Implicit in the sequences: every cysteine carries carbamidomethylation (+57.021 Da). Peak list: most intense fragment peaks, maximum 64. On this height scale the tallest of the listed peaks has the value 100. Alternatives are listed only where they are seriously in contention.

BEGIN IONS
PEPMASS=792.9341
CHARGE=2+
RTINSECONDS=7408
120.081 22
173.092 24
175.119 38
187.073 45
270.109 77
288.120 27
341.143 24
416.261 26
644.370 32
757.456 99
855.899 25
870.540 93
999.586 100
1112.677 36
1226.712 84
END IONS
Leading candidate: DATANLELLLDQLR 99%
Chemical formula: C68H117N19O24 | Calculated mass: 1583.8519 Da | Mass error: +1.1 ppm | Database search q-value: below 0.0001 | Order taken from the database: D1-A2, L10-D11, Q12-L13
Explained peaks:
int AT 173.092
y1 175.119
b2 187.073
b3-H2O 270.109
b3 288.120
b4-H2O 341.143
y3 416.261
y5 644.370
y6 757.456
y7 870.540
y8 999.586
y9 1112.677
y10 1226.712

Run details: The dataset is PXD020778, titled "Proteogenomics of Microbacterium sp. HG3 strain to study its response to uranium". The biological source of the sample is Microbacterium sp. Sample details: strain: HG3. Enzyme: trypsin. The mass spectrometer used for acquisition was Q Exactive HF.